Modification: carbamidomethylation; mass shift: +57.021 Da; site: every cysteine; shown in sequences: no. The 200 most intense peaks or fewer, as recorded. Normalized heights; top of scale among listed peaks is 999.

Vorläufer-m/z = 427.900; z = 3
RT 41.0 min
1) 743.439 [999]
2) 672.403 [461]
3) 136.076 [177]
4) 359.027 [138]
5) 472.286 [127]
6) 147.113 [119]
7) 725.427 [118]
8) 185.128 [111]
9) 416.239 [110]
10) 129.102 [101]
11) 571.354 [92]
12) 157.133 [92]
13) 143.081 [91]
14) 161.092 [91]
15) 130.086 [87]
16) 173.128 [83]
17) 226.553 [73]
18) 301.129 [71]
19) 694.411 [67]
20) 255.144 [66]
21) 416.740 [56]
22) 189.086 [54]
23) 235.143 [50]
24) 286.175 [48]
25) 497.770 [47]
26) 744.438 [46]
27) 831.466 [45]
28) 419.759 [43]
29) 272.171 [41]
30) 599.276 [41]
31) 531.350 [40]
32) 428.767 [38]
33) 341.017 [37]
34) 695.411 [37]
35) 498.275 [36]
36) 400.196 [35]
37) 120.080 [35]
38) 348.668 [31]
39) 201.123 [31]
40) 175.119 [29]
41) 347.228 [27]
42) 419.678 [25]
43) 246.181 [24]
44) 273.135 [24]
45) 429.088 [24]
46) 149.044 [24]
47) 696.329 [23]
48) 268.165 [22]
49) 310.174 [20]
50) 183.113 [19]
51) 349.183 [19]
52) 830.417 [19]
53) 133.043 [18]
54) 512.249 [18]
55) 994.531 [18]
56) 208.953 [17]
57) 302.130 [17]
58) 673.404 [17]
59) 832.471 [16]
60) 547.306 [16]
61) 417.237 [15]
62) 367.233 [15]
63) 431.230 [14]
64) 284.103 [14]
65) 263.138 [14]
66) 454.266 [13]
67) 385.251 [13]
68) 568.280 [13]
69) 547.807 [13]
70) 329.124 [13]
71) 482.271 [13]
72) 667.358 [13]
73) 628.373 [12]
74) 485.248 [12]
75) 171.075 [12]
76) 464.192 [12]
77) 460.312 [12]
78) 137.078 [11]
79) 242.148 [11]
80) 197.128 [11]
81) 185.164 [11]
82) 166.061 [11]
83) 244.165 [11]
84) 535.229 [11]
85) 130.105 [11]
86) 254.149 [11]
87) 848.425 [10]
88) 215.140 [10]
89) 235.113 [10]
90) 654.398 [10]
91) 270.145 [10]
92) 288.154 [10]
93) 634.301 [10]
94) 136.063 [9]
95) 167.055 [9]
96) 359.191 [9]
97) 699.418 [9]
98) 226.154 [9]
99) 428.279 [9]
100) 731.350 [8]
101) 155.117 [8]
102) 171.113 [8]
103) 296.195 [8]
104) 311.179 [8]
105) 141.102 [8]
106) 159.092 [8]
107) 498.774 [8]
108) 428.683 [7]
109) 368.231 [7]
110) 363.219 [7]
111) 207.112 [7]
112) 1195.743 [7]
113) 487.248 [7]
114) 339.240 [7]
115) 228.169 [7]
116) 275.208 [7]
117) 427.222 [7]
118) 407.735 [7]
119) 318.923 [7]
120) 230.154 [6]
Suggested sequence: STVYHYALTVK (confidence 99%)
Mods: none
Elemental formula: C60H92N14O17
Bond coverage: 9 of 10
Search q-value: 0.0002
Species: Fervidobacterium changbaicum
Measured neutral mass: 1280.678 Da
Peak assignments: y1-H2O = 129.102, y1-NH3 = 130.086, y1-H2O isotope = 130.105, imm. Y = 136.076, imm. Y isotope = 137.078, y1 = 147.113, a2 = 161.092, b2-H2O = 171.075, b2 = 189.086, y2-H2O = 228.169, y2 = 246.181, internal ALT-H2O = 268.165, b3-H2O = 270.145, internal ALT = 286.175, b3 = 288.154, y3 = 347.228, internal VYH = 400.196, y7^2+ = 416.239, y7^2+ isotope = 416.740, y4 = 460.312, internal YHY = 464.192, internal HYAL = 485.248, y8^2+ = 497.770, y8^2+ isotope = 498.275, y8^2+ 2nd isotope = 498.774, y5 = 531.350, internal YHYA = 535.229, y9^2+ = 547.306, y9^2+ isotope = 547.807, y6 = 694.411, y6 isotope = 695.411, y7 = 831.466, y7 isotope = 832.471, y8 = 994.531

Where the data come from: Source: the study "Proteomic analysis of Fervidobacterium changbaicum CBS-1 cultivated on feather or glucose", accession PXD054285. Origin (species): Fervidobacterium changbaicum. Digestion protease: trypsin. The measurements were made on Orbitrap Exploris 480.